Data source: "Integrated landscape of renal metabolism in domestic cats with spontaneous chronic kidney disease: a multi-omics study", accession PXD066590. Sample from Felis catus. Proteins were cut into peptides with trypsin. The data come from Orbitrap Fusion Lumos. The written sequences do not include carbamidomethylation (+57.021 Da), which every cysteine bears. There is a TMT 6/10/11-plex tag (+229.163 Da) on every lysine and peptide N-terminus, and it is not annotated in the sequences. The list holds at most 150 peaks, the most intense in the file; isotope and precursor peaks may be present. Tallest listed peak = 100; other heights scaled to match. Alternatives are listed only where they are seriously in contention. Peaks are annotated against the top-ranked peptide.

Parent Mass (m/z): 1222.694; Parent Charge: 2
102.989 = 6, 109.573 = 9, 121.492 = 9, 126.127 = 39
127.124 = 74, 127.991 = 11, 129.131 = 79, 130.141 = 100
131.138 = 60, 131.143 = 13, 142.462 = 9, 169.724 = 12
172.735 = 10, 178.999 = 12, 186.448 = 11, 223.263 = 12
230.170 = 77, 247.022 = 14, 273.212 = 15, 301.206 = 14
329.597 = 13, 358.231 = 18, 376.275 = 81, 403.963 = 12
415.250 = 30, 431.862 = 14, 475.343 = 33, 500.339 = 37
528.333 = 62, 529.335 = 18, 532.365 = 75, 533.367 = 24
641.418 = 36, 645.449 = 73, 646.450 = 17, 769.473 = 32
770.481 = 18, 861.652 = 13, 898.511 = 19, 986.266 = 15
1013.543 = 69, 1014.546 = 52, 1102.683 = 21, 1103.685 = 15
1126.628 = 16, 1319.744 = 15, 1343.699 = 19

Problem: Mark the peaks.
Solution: 376.28 y1, 475.34 y2, 532.37 y3, 645.45 y4, 1102.68 y8, 301.21 b1, 358.23 b2, 415.25 b3, 528.33 b4, 641.42 b5, 769.47 b6, 898.51 b7, 1013.54 b8, 1126.63 b9, 273.21 a1, 500.34 a4, 230.17 cleaved tag, 126.13 reporter, 127.12 reporter, 129.13 reporter, 130.14 reporter, 131.14 reporter, 131.14 reporter, 529.34 b4 M+1, 533.37 y3 M+1, 646.45 y4 M+1, 770.48 b6 M+1, 1014.55 b8 M+1, 1103.69 y8 M+1

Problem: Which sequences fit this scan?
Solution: AGGILQEDISEACLILGVK, confident, 99%

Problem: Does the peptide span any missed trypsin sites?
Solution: No missed sites.

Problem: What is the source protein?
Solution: Saccharopine dehydrogenase (NAD(+), L-glutamate-forming) (AASS, A0ABI7W0N0), residues 148 to 166.